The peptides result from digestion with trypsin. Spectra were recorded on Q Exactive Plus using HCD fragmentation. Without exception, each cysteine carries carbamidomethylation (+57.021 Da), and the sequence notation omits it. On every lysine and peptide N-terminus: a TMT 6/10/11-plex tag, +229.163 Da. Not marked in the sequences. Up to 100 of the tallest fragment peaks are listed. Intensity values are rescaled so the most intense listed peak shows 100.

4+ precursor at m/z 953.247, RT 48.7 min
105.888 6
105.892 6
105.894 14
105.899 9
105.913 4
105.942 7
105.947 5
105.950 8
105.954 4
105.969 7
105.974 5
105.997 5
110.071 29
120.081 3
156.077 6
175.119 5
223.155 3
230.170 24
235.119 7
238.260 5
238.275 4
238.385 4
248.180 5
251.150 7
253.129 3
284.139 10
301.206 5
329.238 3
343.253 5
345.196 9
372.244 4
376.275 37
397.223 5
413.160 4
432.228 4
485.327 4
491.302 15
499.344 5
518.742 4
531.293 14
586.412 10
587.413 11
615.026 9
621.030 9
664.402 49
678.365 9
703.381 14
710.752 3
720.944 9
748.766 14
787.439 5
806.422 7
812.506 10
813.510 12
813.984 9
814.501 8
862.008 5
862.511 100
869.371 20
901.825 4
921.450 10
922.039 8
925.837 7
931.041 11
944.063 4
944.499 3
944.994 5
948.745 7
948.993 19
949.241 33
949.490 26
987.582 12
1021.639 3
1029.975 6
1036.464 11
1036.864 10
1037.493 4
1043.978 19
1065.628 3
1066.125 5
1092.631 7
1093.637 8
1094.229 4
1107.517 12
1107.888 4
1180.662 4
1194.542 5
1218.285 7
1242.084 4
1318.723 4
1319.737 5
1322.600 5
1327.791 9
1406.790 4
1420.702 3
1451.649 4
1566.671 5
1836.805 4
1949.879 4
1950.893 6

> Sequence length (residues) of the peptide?
The peptide is 28 residues long.

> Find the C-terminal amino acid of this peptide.
K, that is, lysine.

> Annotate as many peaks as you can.
y1 +K: 376.28
y2 +D: 491.30
y4 +PD: 703.38
y8: 1327.79
y8^2+: 664.40
y9^2+ +L: 720.94
y10^2+ +W: 813.98
y11^2+ +P: 862.51
y12^2+ +H: 931.04
y12^3+: 621.03
y13^2+ +L: 987.58
y15^2+ +GV: 1065.63
y15^3+: 710.75
y16^3+ +N: 748.77
y20^3+: 901.83
b1 +D: 345.20
b2 +S: 432.23
b3 +V: 531.29
b4 +F: 678.37
b5 +Q: 806.42
b6 +D: 921.45
b8 +DA: 1107.52
b9 +S: 1194.54
b10 +Q: 1322.60
b11 +E: 1451.65
b12 +D: 1566.67
b15 +NGV: 1836.81
b16 +L: 1949.88
b17^2+ +H: 1043.98
b20^2+ +PWL: 1242.08
y12-18^2+: 922.04
precursor-18^4+: 948.75
precursor-17^4+: 948.99
internal-LH-28: 223.16
internal-HP: 235.12
internal-LH: 251.15
internal-PW: 284.14
internal-PWL: 397.22
immonium H: 110.07
immonium F: 120.08
intact tag: 230.17
precursor-17^4+ M+1: 949.24
precursor-17^4+ M+2: 949.49
y15^2+ M+1: 1066.13
b16 M+1: 1950.89

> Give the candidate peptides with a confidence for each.
DSVFQDDASQEDNGVLHPWLPGLKPDDK (prob. 99%)

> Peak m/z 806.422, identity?
The identity of the m/z 806.422 peak is b5: the first 5 residues (DSVFQ), charge 1+.